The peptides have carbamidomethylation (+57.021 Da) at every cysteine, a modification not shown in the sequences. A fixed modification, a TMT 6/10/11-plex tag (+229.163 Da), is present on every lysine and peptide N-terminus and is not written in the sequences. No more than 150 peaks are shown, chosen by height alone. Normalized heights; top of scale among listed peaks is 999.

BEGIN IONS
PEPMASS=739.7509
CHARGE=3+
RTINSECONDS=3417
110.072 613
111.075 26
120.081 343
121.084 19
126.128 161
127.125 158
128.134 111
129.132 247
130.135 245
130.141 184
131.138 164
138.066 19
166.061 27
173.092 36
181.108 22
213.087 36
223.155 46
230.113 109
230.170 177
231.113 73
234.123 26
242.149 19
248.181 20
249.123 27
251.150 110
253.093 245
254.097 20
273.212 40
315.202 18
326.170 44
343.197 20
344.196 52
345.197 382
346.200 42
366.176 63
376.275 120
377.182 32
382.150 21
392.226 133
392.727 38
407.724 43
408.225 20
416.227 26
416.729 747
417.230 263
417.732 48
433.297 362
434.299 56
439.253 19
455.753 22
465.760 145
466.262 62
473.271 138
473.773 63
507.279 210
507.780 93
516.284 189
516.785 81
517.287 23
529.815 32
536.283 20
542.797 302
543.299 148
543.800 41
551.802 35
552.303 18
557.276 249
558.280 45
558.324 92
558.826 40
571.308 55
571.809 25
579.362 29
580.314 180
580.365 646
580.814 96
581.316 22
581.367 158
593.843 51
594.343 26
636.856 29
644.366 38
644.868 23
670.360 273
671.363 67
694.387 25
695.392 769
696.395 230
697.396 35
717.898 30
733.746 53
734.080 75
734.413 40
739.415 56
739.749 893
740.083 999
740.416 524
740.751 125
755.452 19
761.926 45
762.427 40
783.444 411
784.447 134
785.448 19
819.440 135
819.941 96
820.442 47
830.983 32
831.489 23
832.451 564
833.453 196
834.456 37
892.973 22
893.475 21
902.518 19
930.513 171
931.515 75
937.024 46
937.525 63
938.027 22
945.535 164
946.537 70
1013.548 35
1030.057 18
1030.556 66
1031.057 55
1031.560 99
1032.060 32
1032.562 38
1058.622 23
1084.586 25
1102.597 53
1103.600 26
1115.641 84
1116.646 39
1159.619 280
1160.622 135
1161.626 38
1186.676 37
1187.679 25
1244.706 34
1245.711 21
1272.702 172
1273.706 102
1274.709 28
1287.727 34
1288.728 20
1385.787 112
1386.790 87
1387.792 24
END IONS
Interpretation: DPDILFTAGLLHDFGK 99%
Modified residues: only the fixed ones
Chemical formula: C98[13C]8H163N21[15N]2O28
Monoisotopic mass: 2216.2247 Da
Mass error: +2.8 ppm
Explained intensity: 86%
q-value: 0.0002
Order not fixed by the main ion series: P2-D3
Fragment ions:
m/z 376.275: y1
m/z 433.297: y2
m/z 580.365: y3
m/z 695.392: y4
m/z 832.451: y5
m/z 416.729: y5^2
m/z 945.535: y6
m/z 473.271: y6^2
m/z 1058.622: y7
m/z 529.815: y7^2
m/z 1115.641: y8
m/z 558.324: y8^2
m/z 1186.676: y9
m/z 593.843: y9^2
m/z 1287.727: y10
m/z 644.366: y10^2
m/z 717.898: y11^2
m/z 830.983: y13^2
m/z 937.024: y15^2
m/z 345.197: b1
m/z 557.276: b3
m/z 670.360: b4
m/z 783.444: b5
m/z 930.513: b6
m/z 1031.560: b7
m/z 1102.597: b8
m/z 1159.619: b9
m/z 1272.702: b10
m/z 1385.787: b11
m/z 761.926: b12^2
m/z 819.440: b13^2
m/z 892.973: b14^2
m/z 407.724: y5-18^2
m/z 1013.548: b7-18
m/z 1084.586: b8-18
m/z 755.452: a5
m/z 902.518: a6
m/z 1244.706: a10
m/z 733.746: precursor-18^3
m/z 739.749: precursor^3
m/z 173.092: internal TA
m/z 213.087: internal PD
m/z 223.155: internal LH-28
m/z 230.113: internal TAG
m/z 231.113: internal FT-18
m/z 242.149: internal AGL
m/z 249.123: internal FT
m/z 251.150: internal LH
m/z 253.093: internal HD
m/z 326.170: internal PDI
m/z 343.197: internal TAGL
m/z 366.176: internal LHD
m/z 377.182: internal FTAG
m/z 439.253: internal PDIL
m/z 110.072: immonium H
m/z 120.081: immonium F
m/z 230.170: intact tag
m/z 126.128: tag reporter
m/z 127.125: tag reporter
m/z 128.134: tag reporter
m/z 129.132: tag reporter
m/z 130.135: tag reporter
m/z 130.141: tag reporter
m/z 131.138: tag reporter
m/z 111.075: immonium H+i
m/z 121.084: immonium F+i
m/z 254.097: internal HD+i
m/z 346.200: b1+i
m/z 408.225: y5-18^2+i
m/z 417.230: y5^2+i
m/z 417.732: y5^2+2i
m/z 434.299: y2+i
m/z 473.773: y6^2+i
m/z 558.280: b3+i
m/z 558.826: y8^2+i
m/z 581.367: y3+i
m/z 594.343: y9^2+i
m/z 644.868: y10^2+i
m/z 671.363: b4+i
m/z 696.395: y4+i
m/z 697.396: y4+2i
m/z 734.080: precursor-18^3+i
m/z 734.413: precursor-18^3+2i
m/z 740.083: precursor^3+i
m/z 740.416: precursor^3+2i
m/z 740.751: precursor^3+3i
m/z 762.427: b12^2+i
m/z 784.447: b5+i
m/z 785.448: b5+2i
m/z 819.941: b13^2+i
m/z 820.442: b13^2+2i
m/z 831.489: y13^2+i
m/z 833.453: y5+i
m/z 834.456: y5+2i
m/z 893.475: b14^2+i
m/z 931.515: b6+i
m/z 937.525: y15^2+i
m/z 938.027: y15^2+2i
m/z 946.537: y6+i
m/z 1032.562: b7+i
m/z 1103.600: b8+i
m/z 1116.646: y8+i
m/z 1160.622: b9+i
m/z 1161.626: b9+2i
m/z 1187.679: y9+i
m/z 1245.711: a10+i
m/z 1273.706: b10+i
m/z 1274.709: b10+2i
m/z 1288.728: y10+i
m/z 1386.790: b11+i
m/z 1387.792: b11+2i

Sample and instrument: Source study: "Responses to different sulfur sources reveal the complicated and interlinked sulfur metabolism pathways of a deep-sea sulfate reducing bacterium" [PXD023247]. The sample was taken from Oceanidesulfovibrio marinus. Conditions of this sample: run type: fraction series; strain: CS1; material: cells. Protease: trypsin. Fragment spectra were generated by HCD and measured on Q Exactive Plus.